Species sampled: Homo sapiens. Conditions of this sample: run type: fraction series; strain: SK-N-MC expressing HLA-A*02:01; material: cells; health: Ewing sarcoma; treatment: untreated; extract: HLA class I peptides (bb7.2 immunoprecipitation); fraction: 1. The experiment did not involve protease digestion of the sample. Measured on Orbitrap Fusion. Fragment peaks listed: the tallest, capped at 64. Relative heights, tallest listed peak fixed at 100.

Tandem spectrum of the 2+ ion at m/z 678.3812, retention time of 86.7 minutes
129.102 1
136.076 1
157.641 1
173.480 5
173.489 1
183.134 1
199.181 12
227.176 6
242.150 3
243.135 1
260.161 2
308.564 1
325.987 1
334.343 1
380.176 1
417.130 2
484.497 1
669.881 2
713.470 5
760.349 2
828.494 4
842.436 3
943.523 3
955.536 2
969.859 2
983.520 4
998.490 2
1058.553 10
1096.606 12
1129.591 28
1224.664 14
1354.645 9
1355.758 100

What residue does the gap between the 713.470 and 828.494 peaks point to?
The observed gap, 115.024, agrees with the residue mass of aspartate (D), 115.027.

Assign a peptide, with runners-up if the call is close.
LLADDDARLLQL
Confidence: 0.99

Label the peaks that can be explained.
a2 (199.181); b2 (227.176); y2-18 (242.150); y2-17 (243.135); y2 (260.161); internal ADDD (417.130); y6 (713.470); y7 (828.494); y8 (943.523); b9 (983.520); y9 (1058.553); b10 (1096.606); y10 (1129.591); b11 (1224.664); parent (1355.758)

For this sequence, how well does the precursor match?
Expected m/z 678.3801; deviation +1.6 ppm.